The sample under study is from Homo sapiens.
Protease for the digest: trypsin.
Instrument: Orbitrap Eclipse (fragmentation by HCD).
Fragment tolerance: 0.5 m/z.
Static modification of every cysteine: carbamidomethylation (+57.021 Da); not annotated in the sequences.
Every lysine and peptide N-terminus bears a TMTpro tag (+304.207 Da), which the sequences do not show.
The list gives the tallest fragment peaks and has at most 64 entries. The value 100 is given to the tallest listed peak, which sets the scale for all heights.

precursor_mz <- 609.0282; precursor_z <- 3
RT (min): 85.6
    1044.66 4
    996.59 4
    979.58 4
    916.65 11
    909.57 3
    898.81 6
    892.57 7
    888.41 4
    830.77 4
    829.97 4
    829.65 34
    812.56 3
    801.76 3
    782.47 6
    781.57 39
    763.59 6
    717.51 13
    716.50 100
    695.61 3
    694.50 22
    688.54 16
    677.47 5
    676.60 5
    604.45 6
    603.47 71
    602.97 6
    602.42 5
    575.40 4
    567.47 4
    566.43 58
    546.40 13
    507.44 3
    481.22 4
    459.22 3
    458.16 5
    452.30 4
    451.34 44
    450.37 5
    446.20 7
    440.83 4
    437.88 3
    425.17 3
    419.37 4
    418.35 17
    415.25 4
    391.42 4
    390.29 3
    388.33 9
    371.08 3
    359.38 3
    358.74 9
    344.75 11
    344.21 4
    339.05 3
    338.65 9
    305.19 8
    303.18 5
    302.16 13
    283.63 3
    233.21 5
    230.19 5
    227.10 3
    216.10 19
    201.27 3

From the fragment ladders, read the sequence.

In neutral form, the 3+ precursor at m/z 609.0282 has a mass of 1824.063 Da.

Here is the y series, read from the C-terminus and starting from water plus a proton (19.018):
y1 451.34: +432.32 = K(+304.21)
y2 566.43: +115.09 = D
y3 694.50: +128.07 = Q
y4 781.57: +87.07 = S
y5 909.57: +128.00 = Q
y6 996.59: +87.02 = S
Difference between MH+ and the last y ion: 828.48 = a stretch of undetermined residues

b series, N-terminal residue first, counted from a proton (1.007):
b1 418.35: +417.34 = L/I with the terminal +304.21
b2 546.40: +128.05 = Q
b3 603.47: +57.07 = G
b4 716.50: +113.03 = L/I
b5 829.65: +113.15 = L/I
b6 916.65: +87.00 = S
b7 1044.66: +128.01 = Q

The peptide that matches is LQGILSQSQDK, with a calculated mass of 1824.060 Da. The mass differences alone cannot distinguish L from I.

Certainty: firm
Labelled peaks:
302.16,b3(2+)
358.74,b4(2+)
390.29,a1
418.35,b1
419.37,b1 13C
451.34,y1
452.30,y1 13C
546.40,b2
566.43,y2
567.47,y2 13C
575.40,a3
603.47,b3
604.45,b3 13C
677.47,y3-NH3
694.50,y3
695.61,y3 13C
716.50,b4
717.51,b4 13C
763.59,y4-H2O
781.57,y4
782.47,y4 13C
812.56,b5-NH3
829.65,b5
892.57,y5-NH3
909.57,y5
916.65,b6
979.58,y6-NH3
996.59,y6
1044.66,b7